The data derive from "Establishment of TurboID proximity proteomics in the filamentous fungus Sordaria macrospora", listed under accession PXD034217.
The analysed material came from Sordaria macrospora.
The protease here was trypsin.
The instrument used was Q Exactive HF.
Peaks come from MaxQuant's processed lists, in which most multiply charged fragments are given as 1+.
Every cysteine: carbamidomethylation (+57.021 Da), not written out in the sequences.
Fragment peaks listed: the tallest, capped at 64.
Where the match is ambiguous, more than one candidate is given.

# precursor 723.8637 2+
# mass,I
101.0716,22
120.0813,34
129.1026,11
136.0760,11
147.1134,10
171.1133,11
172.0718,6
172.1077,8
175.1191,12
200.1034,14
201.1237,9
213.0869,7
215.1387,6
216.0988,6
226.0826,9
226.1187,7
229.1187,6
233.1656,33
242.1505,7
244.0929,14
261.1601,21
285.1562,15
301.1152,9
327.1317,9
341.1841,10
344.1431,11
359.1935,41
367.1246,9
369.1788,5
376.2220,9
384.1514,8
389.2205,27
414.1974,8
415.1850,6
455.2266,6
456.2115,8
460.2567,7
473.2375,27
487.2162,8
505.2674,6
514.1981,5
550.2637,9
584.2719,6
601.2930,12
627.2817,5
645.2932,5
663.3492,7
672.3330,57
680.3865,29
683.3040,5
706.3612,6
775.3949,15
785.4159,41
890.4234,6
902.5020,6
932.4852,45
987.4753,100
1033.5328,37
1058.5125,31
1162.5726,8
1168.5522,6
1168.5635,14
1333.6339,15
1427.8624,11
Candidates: {"FLQAPDGNVEAGTK": "99%"}
Mods: none
Formula: C63H99N17O22
Matched intensity: 53%
Bond coverage: 8 of 13
Organism: Sordaria macrospora
Measured neutral mass: 1445.713 Da
Residues whose order the peaks leave open: F1-L2, G7-V9, A11-T13
Peaks accounted for:
mz,ion
987.48,y10
672.33,b6
359.19,y4-NH3
120.08,immonium F
233.17,a2
1058.51,y11
389.22,b3
101.07,immonium Q
261.16,b2
775.39,y8
200.10,internal QA
1168.56,y12-H2O
129.10,y1-H2O
147.11,y1
201.12,internal VE-CO
376.22,y4
384.15,internal PDGN
172.11,internal QA-CO
414.20,internal NVEA
213.09,internal PD
460.26,b4
242.15,internal LQ
505.27,y5
229.12,internal VE
172.07,internal GN
890.42,y9